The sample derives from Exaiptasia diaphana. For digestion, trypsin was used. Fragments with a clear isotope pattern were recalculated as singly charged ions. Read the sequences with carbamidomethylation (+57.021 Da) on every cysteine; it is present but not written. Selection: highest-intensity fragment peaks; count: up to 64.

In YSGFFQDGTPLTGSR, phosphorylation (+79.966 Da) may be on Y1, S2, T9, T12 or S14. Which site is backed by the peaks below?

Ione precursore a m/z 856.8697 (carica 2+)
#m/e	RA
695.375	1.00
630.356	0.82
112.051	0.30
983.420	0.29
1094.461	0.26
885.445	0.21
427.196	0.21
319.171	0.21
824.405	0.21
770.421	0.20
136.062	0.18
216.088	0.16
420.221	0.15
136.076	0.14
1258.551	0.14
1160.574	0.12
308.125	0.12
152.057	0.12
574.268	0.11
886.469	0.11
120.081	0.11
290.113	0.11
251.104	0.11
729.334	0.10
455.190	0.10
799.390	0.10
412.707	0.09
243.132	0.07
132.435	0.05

The ion evidence from y4 at 420.221 and y6 at 630.356 matches a modified T9 and not a modification on T12. On the basis of y3 at 319.171, y4 at 420.221 and y6 at 630.356, the site that fits is T9, not S14. Localization to T9 is in line with b3 at 308.125, y9 at 983.420 and y11 at 1258.551; localization to S2 is not. Modified at T9: YSGFFQDGT(ph)PLTGSR.

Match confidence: 0.99
Explained peaks:
F immonium 120.081
Y immonium 136.076
b2 251.104
b3-H2O 290.113
b3 308.125
y3 319.171
y4 420.221
a4 427.196
b4 455.190
y6 630.356
y8-H3PO4 770.421
y9-H3PO4 885.445
y9 983.420
y10-NH3 1094.461
y11-H3PO4 1160.574
y11 1258.551